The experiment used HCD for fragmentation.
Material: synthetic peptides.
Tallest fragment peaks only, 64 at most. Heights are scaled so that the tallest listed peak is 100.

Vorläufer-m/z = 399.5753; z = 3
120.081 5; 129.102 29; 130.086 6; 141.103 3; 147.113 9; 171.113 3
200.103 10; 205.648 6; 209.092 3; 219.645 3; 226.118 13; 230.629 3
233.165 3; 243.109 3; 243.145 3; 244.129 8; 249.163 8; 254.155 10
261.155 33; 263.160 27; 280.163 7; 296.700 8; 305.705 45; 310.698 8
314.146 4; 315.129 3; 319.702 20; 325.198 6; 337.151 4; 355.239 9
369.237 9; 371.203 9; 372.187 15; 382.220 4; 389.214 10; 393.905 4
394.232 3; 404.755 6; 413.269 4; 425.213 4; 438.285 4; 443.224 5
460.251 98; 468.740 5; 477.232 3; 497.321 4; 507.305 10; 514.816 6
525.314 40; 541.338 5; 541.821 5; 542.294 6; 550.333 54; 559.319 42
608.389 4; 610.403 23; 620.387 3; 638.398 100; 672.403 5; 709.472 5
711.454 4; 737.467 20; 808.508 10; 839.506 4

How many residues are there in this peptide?
11 residues long.

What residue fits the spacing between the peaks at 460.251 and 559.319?
The gap amounts to 99.068; the matching residue is valine (V) at residue mass 99.068.

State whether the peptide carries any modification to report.
No, none.

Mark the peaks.
147.113 y1 +K
261.155 y2 +N
389.214 y3 +Q
460.251 y4 +A
230.629 y4++
559.319 y5 +V
280.163 y5++
672.403 y6 +L
514.816 y9++ +RIS
550.333 y10++ +A
325.198 b3 +PAR
438.285 b4 +I
219.645 b4++
525.314 b5 +S
263.160 b5++
638.398 b6 +L
319.702 b6++
737.467 b7 +V
369.237 b7++
808.508 b8 +A
404.755 b8++
129.102 y1-H2O
130.086 y1-NH3
243.145 y2-H2O
244.129 y2-NH3
371.203 y3-H2O
372.187 y3-NH3
443.224 y4-NH3
542.294 y5-NH3
541.821 y10-NH3++
507.305 b5-H2O
254.155 b5-H2O++
620.387 b6-H2O
310.698 b6-H2O++
141.103 a2
497.321 a5
610.403 a6
709.472 a7
171.113 int VA
200.103 int AQ
243.109 int QN
314.146 int AQN

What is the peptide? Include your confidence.
PARISLVAQNK
Confidence: 99%
Alternative assignments: none

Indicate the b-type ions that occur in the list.
b3, b4, b5, b6, b7 and b8.

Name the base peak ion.
The ion observed at m/z 638.398 is b6. It represents the first 6 residues (PARISL), charge 1+.

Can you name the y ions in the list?
y1, y2, y3, y4, y5, y6, y9 and y10.